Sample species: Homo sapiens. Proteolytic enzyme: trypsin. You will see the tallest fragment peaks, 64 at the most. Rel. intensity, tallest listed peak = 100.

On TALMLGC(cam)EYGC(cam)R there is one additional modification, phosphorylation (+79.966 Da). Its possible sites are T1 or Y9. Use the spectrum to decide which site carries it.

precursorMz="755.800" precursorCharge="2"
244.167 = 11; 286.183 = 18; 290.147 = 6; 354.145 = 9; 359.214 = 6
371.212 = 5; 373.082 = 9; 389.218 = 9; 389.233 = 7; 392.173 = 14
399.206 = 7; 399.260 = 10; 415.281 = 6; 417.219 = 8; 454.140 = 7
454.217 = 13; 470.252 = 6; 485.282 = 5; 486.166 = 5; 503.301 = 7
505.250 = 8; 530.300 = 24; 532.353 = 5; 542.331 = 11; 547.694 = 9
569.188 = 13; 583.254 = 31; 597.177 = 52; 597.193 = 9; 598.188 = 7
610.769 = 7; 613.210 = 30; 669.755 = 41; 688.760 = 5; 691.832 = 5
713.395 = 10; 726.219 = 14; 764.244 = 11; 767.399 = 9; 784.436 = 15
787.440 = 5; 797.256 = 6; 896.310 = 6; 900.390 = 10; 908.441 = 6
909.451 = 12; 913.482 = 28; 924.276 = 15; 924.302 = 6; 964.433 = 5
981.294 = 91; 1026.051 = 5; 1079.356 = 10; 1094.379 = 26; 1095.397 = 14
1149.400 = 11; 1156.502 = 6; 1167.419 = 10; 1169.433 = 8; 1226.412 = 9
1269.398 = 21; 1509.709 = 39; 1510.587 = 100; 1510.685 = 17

Localization to Y9 is in line with y9++ at 613.210, y10++ at 669.755 and y7 at 981.294; localization to T1 is not. The modification lies on Y9, hence TALMLGC(cam)EY(ph)GC(cam)R.

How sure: 99%
Marked peaks: 392.173 = y3, 764.244 = y5, 924.276 = y6, 981.294 = y7, 1094.379 = y8, 547.694 = y8++, 613.210 = y9++, 669.755 = y10++, 417.219 = b4, 530.300 = b5, 399.206 = b4-H2O, 1510.587 = precursor